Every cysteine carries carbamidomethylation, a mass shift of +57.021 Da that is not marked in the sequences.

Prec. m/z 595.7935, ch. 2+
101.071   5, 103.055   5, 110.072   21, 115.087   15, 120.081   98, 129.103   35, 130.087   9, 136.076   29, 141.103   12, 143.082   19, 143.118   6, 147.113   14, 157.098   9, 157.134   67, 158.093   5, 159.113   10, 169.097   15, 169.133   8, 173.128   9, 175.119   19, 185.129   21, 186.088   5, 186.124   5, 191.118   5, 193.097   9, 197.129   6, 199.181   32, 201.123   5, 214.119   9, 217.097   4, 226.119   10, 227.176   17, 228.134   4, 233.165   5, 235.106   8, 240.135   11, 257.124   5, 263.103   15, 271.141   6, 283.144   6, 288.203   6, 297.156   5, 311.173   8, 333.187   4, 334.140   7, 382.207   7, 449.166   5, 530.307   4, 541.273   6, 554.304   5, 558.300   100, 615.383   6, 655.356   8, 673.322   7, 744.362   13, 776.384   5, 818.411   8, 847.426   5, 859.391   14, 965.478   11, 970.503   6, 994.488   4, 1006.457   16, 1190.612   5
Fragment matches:
m/z 175.119: y1
m/z 333.187: y3
m/z 558.300: y5
m/z 673.322: y6
m/z 744.362: y7
m/z 859.391: y8
m/z 1006.457: y9
m/z 185.129: b2
m/z 158.093: y1-NH3
m/z 541.273: y5-NH3
m/z 271.141: y5-NH3(2+)
m/z 157.134: a2
m/z 226.119: int(PQ)
m/z 235.106: int(FD-CO)
m/z 263.103: int(FD)
m/z 297.156: int(PQA)
m/z 334.140: int(FDA)
m/z 449.166: int(FDAD)
m/z 101.071: Imm-Q
m/z 120.081: Imm-F
Rank 1: AIFDADPQASR, almost certain
Mods: none
Chemical formula: C51H79N15O18
Mass error: -0.3 ppm
Intensity explained: 50%
Cleavages seen: 7 of 10
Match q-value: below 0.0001
Species: Bordetella bronchiseptica
Observed mass: 1189.572 Da
Order not shown by the fragments: A1-I2, P7-Q8, A9-S10
Looks chimeric with: ILFYTGVNHK [z=2] - y1 147.113, b2 227.176, y5 554.304, y6 655.356, y7 818.411, y8 965.478

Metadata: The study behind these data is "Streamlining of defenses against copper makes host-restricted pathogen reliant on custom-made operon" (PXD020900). Source species: Bordetella bronchiseptica. Sample details: material: cells; medium: Stainer-Scholte medium. For digestion, trypsin was used. The instrument was Q Exactive.